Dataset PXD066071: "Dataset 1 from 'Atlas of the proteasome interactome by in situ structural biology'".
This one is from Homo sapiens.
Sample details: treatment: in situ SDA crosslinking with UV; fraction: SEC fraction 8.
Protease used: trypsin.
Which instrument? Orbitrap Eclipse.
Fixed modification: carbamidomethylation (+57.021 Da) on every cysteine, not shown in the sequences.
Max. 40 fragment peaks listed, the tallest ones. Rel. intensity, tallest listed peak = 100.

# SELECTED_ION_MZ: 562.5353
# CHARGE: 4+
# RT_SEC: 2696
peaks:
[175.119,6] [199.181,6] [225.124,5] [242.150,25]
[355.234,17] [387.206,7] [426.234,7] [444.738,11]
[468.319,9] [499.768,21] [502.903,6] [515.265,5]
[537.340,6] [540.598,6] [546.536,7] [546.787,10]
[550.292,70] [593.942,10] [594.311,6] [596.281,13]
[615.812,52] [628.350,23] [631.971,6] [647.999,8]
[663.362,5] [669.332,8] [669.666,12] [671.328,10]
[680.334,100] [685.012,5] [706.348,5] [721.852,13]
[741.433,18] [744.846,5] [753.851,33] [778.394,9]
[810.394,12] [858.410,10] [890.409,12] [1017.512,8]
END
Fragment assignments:
mz,ion
175.119,y1 +R
594.311,y5
426.234,y7²⁺ +TR
499.768,y8²⁺ +F
550.292,y9²⁺ +T
615.812,y10²⁺ +M
680.334,y11²⁺ +E
753.851,y12²⁺ +M[Oxidation]
502.903,y12³⁺
810.394,y13²⁺ +L
540.598,y13³⁺
890.409,y14²⁺ +C
593.942,y14³⁺
669.332,y16³⁺ +LL
242.150,b2 +IQ
355.234,b3 +L
468.319,b4 +L
628.350,b5 +C
741.433,b6 +L
1017.512,b8 +M[Oxidation]E
671.328,y11-H2O²⁺
721.852,y12-CH4SO²⁺
744.846,y12-H2O²⁺
778.394,y13-CH4SO²⁺
858.410,y14-CH4SO²⁺
225.124,b2-NH3
546.536,p-CH4SO⁴⁺
387.206,int(LLC)
515.265,int(QLLC)
546.787,p-CH4SO⁴⁺ M+1
669.666,y16³⁺ M+1
ID: IQLLCLM[Oxidation]EMTFTRPANHR
Estimated confidence: 99%
Elemental formula: C96H159N29O27S3
Intensity explained: 89%
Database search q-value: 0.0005
Source protein: 26S proteasome non-ATPase regulatory subunit 13 (PSMD13, Q9UNM6)
Species: Homo sapiens
Precursor neutral mass: 2246.112 Da
Stretches of unproven order: I1-Q2, T12-R13, P14-H17